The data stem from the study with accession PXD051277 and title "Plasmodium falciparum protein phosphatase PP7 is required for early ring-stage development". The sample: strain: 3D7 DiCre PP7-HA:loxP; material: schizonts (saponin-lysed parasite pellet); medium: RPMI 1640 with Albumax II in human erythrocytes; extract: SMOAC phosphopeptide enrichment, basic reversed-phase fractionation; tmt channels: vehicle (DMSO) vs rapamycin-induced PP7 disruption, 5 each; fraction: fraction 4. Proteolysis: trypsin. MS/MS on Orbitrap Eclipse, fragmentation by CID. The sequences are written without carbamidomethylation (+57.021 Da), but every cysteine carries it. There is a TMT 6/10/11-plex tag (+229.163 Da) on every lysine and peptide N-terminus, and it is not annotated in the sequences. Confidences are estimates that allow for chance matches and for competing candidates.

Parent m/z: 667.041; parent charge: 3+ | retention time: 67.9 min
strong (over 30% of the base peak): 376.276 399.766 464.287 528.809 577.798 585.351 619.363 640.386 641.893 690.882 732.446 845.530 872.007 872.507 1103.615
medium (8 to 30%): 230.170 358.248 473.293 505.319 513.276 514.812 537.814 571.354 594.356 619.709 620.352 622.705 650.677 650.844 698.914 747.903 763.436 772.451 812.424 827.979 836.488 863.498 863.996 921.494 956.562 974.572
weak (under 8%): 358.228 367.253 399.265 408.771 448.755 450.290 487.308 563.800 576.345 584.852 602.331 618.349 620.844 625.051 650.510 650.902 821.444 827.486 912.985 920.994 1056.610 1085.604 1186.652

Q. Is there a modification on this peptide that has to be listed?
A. Reportable modification: yes; phosphorylation on T3.

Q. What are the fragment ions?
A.
intact tag: 230.170
b1: 358.228
b2^2+: 358.248
y1: 376.276
b3-H3PO4^2+: 399.766
b3^2+: 448.755
b4-H3PO4^2+: 464.287
y2-H2O: 487.308
y2: 505.319
b4^2+: 513.276
b5-H3PO4^2+: 528.809
b5^2+: 577.798
b6-H3PO4^2+: 585.351
y3-NH3: 602.331
y3: 619.363
b7-H3PO4^2+: 641.893
b7^2+: 690.882
b8-H3PO4^2+: 698.914
y4: 732.446
b8^2+: 747.903
b9-H3PO4^2+: 763.436
b9^2+: 812.424
y9^2+: 821.444
y5: 845.530
y6-H2O: 956.562
y6: 974.572
b5-H3PO4: 1056.610
y7-H2O: 1085.604
y7: 1103.615
y8-H3PO4: 1186.652

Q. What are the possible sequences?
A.
- QKT(ph)EELLNEK (0.99)